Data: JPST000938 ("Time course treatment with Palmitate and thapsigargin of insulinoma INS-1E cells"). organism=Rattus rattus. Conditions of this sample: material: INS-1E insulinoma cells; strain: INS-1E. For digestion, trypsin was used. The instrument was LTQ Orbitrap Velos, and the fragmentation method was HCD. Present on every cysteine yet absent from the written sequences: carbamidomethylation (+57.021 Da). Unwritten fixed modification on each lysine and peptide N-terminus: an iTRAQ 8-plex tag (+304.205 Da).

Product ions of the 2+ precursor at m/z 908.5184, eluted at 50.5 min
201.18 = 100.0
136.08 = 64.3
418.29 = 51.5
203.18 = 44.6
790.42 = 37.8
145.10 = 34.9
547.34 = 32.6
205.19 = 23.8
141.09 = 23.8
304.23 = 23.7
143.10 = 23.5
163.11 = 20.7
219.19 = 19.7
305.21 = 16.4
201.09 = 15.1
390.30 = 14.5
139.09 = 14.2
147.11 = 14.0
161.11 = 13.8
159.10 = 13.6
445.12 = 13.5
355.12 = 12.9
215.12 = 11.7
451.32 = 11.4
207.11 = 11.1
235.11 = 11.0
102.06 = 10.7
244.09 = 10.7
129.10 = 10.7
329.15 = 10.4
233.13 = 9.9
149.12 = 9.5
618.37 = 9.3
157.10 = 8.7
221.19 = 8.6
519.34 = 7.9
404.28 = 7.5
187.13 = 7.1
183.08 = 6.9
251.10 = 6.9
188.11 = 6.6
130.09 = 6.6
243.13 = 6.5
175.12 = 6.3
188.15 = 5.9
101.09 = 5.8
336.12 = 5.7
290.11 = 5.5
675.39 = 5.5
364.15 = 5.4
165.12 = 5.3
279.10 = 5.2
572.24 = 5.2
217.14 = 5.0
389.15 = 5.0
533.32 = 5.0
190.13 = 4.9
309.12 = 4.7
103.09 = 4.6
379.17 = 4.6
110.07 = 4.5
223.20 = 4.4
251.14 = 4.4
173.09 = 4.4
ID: LEAGDYAELVK
Chance of being right: 99%
Mods: only the fixed ones; Elemental formula: C68[13C]14H134N18[15N]2O25; Bond coverage: 6 of 10; Source protein: Cytoskeleton-associated protein 5 (Ckap5, A0A8I6ALB1); Residues: 312-322; Neutral mass: 1815.022 Da
Assignments: 102.06 -> immonium E, 136.08 -> immonium Y, 244.09 -> int. AGD, 305.21 -> intact tag, 336.12 -> int. GDY, 364.15 -> int. YAE, 390.30 -> a_1, 418.29 -> b_1, 451.32 -> y_1, 519.34 -> a_2, 547.34 -> b_2, 618.37 -> b_3, 675.39 -> b_4, 790.42 -> b_5